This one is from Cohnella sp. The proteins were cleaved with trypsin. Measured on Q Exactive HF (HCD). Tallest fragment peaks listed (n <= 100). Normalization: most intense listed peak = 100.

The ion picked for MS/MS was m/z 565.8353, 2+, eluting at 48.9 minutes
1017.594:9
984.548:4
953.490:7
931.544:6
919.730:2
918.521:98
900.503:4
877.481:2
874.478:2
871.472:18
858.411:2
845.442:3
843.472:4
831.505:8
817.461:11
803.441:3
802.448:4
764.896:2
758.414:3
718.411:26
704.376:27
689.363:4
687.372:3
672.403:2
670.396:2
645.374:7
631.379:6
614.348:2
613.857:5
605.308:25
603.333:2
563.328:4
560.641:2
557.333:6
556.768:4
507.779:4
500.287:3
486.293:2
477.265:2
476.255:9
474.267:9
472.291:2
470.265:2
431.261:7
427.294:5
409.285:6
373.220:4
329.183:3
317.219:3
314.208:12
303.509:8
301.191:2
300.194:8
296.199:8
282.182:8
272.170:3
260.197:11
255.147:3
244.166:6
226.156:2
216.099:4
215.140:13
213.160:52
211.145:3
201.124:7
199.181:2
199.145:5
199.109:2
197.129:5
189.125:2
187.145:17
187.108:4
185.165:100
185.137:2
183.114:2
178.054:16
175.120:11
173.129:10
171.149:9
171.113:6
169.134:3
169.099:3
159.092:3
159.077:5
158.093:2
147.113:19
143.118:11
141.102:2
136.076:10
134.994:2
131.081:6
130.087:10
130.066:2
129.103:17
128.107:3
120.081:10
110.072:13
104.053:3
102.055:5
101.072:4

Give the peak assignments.
  175.120 y1
  373.220 y3
  474.267 y4
  605.308 y5
  704.376 y6
  817.461 y7
  213.160 b2
  314.208 b3
  427.294 b4
  158.093 y1-NH3
  900.503 y8-H2O
  500.287 y9-H2O++
  296.199 b3-H2O
  409.285 b4-H2O
  185.165 a2
  171.113 int(TP-CO)
  173.129 int(VT-CO)
  183.114 int(VT-H2O)
  187.145 int(TL-CO)
  197.129 int(TL-H2O)
  199.109 int(TP)
  201.124 int(VT)
  215.140 int(TL)
  104.053 immonium M

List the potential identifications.
IVTLVMTPTR
Probability: 0.99